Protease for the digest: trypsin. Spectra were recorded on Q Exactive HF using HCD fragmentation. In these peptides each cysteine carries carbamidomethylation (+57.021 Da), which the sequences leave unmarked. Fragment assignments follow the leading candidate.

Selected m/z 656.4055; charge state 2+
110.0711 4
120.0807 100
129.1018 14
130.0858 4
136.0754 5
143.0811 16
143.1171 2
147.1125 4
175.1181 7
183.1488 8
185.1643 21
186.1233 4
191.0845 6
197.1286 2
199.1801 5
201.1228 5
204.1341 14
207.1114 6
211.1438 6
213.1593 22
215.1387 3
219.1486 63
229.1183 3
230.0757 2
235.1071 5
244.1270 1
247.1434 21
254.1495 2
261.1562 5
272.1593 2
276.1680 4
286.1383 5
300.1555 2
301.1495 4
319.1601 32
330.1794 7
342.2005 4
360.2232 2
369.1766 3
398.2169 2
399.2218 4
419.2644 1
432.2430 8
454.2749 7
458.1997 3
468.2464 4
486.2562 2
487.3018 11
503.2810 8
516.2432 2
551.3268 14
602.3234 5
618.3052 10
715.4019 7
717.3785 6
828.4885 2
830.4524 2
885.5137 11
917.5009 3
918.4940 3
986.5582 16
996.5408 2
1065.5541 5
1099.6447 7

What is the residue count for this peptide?
Length: 12 residues.

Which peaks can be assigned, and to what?
175.1181 y1; 487.3018 y4; 602.3234 y5; 715.4019 y6; 828.4885 y7; 885.5137 y8; 986.5582 y9; 1099.6447 y10; 213.1593 b2; 185.1643 a2

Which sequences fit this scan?
VLLTGLLDLQAR - high

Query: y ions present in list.
y1, y4, y5, y6, y7, y8, y9 and y10.